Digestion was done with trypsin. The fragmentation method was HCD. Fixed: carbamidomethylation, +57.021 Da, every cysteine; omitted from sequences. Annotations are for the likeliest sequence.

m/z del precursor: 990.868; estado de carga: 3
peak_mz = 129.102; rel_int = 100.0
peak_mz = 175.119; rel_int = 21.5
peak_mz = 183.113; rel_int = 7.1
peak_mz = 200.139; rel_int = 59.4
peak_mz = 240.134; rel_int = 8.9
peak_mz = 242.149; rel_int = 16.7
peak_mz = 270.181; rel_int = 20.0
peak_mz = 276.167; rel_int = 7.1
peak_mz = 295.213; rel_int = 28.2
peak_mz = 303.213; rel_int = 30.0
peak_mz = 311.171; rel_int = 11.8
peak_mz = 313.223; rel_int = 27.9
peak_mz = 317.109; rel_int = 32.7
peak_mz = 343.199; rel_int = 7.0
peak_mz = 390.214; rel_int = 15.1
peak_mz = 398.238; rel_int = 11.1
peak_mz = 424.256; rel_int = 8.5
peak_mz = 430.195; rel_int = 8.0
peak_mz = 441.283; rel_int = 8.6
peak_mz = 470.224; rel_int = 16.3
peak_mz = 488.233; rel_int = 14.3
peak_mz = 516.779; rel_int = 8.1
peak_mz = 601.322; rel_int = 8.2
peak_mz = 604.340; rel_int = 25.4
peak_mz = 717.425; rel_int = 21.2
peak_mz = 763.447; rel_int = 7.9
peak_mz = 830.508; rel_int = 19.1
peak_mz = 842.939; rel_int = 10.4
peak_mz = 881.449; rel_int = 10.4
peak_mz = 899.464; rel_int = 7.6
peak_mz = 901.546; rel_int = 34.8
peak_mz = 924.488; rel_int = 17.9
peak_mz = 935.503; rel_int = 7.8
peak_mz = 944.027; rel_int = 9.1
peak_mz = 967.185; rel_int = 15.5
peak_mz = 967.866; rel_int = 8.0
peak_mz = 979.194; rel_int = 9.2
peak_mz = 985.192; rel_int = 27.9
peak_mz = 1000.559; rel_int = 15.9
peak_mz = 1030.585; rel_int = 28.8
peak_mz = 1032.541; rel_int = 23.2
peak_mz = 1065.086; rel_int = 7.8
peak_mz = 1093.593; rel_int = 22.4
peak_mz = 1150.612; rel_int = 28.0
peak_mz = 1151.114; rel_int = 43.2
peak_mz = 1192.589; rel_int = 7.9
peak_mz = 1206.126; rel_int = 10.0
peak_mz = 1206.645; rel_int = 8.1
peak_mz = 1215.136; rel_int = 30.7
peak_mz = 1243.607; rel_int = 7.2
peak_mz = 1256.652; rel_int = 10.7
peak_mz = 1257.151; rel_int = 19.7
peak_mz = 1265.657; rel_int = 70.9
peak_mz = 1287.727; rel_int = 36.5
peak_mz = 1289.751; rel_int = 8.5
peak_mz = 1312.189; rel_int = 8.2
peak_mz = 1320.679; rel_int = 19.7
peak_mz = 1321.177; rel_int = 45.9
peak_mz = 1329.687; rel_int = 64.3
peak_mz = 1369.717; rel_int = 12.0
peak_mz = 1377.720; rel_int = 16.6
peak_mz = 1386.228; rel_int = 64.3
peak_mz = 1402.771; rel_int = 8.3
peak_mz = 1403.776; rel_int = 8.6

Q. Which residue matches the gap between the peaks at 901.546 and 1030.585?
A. The interval measures 129.039 and matches glutamate (E), residue mass 129.043.

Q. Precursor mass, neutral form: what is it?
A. Subtract 1.00728 from the m/z and multiply the result by 3: 2969.582 Da.

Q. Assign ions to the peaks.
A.
175.12,y1
276.17,y2
604.34,y5
717.43,y6
830.51,y7
901.55,y8
1030.59,y9
1287.73,y11
1000.56,y17++
1065.09,y18++
1093.59,y19++
1150.61,y20++
1215.14,y21++
1265.66,y22++
1329.69,y23++
1386.23,y24++
924.49,y24+++
967.19,y25+++
200.14,b2
313.22,b3
441.28,b4
935.50,y16-NH3++
1206.13,y21-H2O++
1256.65,y22-H2O++
1257.15,y22-NH3++
1320.68,y23-H2O++
1321.18,y23-NH3++
1377.72,y24-NH3++
183.11,b2-NH3
295.21,b3-H2O
424.26,b4-NH3
985.19,parent-NH3+++
242.15,internal-LQ
343.20,internal-LQT
1151.11,y20++ isotope

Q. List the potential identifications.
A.
1. AKLQTENGELSRQLDEKEALISQLTR: 0.99